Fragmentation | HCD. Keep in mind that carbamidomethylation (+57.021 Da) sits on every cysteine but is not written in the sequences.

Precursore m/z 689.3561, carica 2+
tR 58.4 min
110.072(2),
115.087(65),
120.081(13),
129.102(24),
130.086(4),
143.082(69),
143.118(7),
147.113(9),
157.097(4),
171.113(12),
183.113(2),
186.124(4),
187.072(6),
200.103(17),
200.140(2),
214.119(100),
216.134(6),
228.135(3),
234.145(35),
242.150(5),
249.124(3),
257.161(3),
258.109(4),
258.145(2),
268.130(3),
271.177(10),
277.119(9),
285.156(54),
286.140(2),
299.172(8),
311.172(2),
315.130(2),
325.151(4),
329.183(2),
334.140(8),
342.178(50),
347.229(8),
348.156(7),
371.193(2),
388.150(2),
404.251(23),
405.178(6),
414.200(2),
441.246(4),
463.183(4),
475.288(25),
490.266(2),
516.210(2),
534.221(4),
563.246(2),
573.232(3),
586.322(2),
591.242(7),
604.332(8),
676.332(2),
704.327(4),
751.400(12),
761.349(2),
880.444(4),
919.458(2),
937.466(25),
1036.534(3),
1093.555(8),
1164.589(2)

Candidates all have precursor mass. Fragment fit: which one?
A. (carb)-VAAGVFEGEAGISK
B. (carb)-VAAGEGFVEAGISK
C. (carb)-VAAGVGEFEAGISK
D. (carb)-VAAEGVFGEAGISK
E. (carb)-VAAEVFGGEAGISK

The answer is C. Compare the matched b and y ions: 15 for A, 13 for B, 17 for C, 12 for D and 12 for E.

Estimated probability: 0.99
Fragment assignments: y1 +K 147.113, y2 +S 234.145, y3 +I 347.229, y4 +G 404.251, y5 +A 475.288, y6 +E 604.332, y7 +F 751.400, y8 +E 880.444, y9 +G 937.466, y10 +V 1036.534, y11 +G 1093.555, y12 +A 1164.589, b1 +(carb)-V 143.082, b2 +A 214.119, b3 +A 285.156, b4 +G 342.178, b5 +V 441.246, y1-H2O 129.102, y1-NH3 130.086, y2-H2O 216.134, y6-H2O 586.322, y9-H2O 919.458, a1 115.087, a2 186.124, a3 257.161, internal GI-CO 143.118, internal GV 157.097, internal GI 171.113, internal GE 187.072, internal AAG 200.103, internal AGV 228.135, internal AGI 242.150, internal EF-CO 249.124, internal EAG 258.109, internal GIS 258.145, internal VGE-H2O 268.130, internal EF 277.119, internal VGE 286.140, internal AAGV 299.172, internal AGIS 329.183, internal GEF 334.140, internal FEA 348.156, internal EAGI 371.193, internal FEAG 405.178, internal GEFE 463.183, imm F 120.081